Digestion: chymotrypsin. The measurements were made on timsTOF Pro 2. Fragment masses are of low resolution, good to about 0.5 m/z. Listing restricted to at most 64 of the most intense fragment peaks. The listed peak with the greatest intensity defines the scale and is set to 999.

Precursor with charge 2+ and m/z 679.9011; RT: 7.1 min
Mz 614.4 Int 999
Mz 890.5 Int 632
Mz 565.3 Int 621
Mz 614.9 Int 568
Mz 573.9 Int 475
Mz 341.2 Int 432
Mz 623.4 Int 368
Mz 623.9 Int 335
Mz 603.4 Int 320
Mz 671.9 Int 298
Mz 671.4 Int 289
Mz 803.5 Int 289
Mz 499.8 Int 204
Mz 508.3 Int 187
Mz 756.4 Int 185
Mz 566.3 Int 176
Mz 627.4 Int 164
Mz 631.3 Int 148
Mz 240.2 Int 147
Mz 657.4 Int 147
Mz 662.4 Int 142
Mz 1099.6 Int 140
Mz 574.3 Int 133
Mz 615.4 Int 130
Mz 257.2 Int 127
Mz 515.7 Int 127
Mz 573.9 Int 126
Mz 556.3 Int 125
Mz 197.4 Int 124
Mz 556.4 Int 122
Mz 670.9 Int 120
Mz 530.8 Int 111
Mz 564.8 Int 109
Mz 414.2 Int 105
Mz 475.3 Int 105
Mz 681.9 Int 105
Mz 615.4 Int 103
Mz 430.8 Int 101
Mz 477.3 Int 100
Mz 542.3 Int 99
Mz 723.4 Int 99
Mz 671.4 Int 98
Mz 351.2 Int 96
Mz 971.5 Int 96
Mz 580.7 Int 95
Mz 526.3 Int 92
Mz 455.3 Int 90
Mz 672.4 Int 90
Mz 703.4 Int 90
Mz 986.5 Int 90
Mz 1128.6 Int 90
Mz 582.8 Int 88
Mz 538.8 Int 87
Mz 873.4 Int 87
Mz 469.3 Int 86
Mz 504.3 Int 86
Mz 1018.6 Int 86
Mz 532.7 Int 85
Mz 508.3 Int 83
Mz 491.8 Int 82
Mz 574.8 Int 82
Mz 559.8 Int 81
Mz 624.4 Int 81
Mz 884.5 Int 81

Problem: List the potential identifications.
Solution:
- LVQKSAEKSQKL [0.99]

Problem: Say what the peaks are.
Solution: b3 341.2, b4 469.3, y4 475.3, b5 556.3, y10++ 573.9, y5 603.4, b11++ or y11-H2O++ 614.4, y11++ 623.4, b6 627.4, p-H2O++ 670.9, b7 756.4, y7 803.5, y8-NH3 873.4, b8 884.5, y8 890.5, b9 971.5, y9 1018.6, b10 1099.6, y10-H2O 1128.6

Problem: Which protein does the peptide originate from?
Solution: Spectrin alpha chain, non-erythrocytic 1 (SPTAN1, Q13813), residues 1643 to 1654.

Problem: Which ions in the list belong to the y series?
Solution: y4, y5, y7, y8, y9, y10 and y11.

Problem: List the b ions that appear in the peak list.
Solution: b3, b4, b5, b6, b7, b8, b9 and b10.

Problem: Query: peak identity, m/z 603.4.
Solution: The peak at m/z 603.4 is assigned to y5, which represents the last 5 residues (KSQKL), charge 1+.